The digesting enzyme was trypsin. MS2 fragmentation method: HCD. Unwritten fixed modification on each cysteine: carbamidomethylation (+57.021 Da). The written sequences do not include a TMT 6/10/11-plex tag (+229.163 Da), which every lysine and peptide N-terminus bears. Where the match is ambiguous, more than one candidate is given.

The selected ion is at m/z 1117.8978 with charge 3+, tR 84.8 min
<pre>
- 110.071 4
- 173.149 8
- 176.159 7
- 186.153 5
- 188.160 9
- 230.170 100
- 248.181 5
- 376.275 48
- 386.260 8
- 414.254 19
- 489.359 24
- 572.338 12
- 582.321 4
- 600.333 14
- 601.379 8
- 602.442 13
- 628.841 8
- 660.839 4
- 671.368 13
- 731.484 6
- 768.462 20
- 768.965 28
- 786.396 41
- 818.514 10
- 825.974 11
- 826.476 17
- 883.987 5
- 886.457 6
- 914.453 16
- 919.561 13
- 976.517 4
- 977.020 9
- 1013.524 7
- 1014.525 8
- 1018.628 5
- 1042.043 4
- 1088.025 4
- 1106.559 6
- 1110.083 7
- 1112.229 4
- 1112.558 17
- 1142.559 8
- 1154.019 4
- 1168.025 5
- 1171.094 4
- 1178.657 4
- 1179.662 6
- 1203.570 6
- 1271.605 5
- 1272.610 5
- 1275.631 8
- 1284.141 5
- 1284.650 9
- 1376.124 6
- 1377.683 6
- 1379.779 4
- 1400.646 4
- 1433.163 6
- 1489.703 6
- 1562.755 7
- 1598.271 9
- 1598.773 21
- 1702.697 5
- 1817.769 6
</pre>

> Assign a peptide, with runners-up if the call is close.
PSWADQVEEEGEDDKCVTSELLK
Estimated probability: 0.99
Other candidates: none

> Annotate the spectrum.
mz,ion
376.28,y1
489.36,y2
602.44,y3
731.48,y4
818.51,y5
919.56,y6
1018.63,y7
1178.66,y8
768.46,y9++
825.97,y10++
976.52,y13++
414.25,b2
600.33,b3
671.37,b4
786.40,b5
914.45,b6
1013.52,b7
1142.56,b8
1271.61,b9
1400.65,b10
582.32,b3-H2O
386.26,a2
572.34,a3
886.46,a6
1112.23,precursor-NH3+++
230.17,cleaved tag
768.97,y9++ isotope
826.48,y10++ isotope
977.02,y13++ isotope
1014.53,b7 isotope
1179.66,y8 isotope
1272.61,b9 isotope

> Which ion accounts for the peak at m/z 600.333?
The ion observed at m/z 600.333 is b3. It represents the first 3 residues (PSW), charge 1+.

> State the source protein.
Eukaryotic translation initiation factor 3 subunit G (EIF3G, O75821, Homo sapiens), residues 10 to 32 (not unique: other genes encoding it, 1).

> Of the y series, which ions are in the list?
y1, y2, y3, y4, y5, y6, y7, y8, y9, y10 and y13.